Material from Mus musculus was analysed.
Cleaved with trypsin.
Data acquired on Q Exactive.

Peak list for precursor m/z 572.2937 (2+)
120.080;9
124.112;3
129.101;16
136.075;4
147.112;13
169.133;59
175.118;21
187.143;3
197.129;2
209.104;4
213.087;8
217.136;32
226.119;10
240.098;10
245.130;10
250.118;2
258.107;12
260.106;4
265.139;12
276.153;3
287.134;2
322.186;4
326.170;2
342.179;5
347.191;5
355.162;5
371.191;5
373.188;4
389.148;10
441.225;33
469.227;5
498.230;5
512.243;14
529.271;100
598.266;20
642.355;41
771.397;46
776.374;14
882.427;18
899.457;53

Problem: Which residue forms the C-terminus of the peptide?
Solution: Residue: arginine (R).

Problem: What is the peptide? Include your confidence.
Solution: LMQELPQER
Certainty: 99%

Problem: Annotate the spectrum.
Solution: 175.118 y1, 217.136 a2, 226.119 internal-PQ, 240.098 internal-QE-H2O, 245.130 b2, 258.107 internal-QE, 260.106 internal-MQ, 265.139 y4++, 287.134 y2-NH3, 355.162 internal-PQE, 371.191 internal-QEL, 373.188 b3, 389.148 internal-MQE, 441.225 y7-H2O++, 512.243 y4-NH3, 529.271 y4, 642.355 y5, 771.397 y6, 882.427 y7-NH3, 899.457 y7